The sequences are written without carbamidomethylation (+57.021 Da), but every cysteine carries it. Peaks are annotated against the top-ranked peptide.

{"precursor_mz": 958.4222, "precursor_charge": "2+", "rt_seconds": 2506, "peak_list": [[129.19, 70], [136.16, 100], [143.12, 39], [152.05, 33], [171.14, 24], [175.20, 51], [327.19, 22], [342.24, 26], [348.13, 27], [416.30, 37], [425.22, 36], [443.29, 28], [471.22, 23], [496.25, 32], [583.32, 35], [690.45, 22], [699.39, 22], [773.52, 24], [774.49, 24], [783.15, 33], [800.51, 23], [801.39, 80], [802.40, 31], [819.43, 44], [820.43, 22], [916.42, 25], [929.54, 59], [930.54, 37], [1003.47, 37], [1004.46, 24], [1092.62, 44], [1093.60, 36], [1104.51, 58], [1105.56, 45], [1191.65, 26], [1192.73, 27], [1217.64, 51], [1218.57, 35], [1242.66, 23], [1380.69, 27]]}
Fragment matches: 175.20 [y(1)], 425.22 [y(3)], 801.39 [y(7)], 916.42 [y(8)], 1003.47 [y(9)], 1104.51 [y(10)], 1217.64 [y(11)], 1380.69 [y(12)], 171.14 [b(2)], 699.39 [b(6)], 1242.66 [b(12)-NH3], 143.12 [a(2)], 136.16 [Imm-Y], 802.40 [y(7)+i], 1004.46 [y(9)+i], 1105.56 [y(10)+i], 1218.57 [y(11)+i]
Possible sequences:
1. GIN(deam)SYYLTSDGSTMSYR (probable)
Mods: deamidation on N3
Matched intensity: 49%
Bond coverage: 9 of 16
Measured neutral mass: 1914.830 Da
Order not shown by the fragments: G1-I2, N3-Y5, G11-M14, S15-Y16

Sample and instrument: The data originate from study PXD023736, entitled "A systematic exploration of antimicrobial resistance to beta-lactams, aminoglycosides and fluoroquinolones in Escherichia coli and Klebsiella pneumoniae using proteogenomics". The sample material stems from Escherichia coli. Sample details: material: cell pellet; medium: Mueller-Hinton II broth; time: overnight culture. Digestion protease: trypsin. Run on Orbitrap Fusion Lumos, fragmented with HCD. Expect fragment mass errors of up to 0.5 m/z.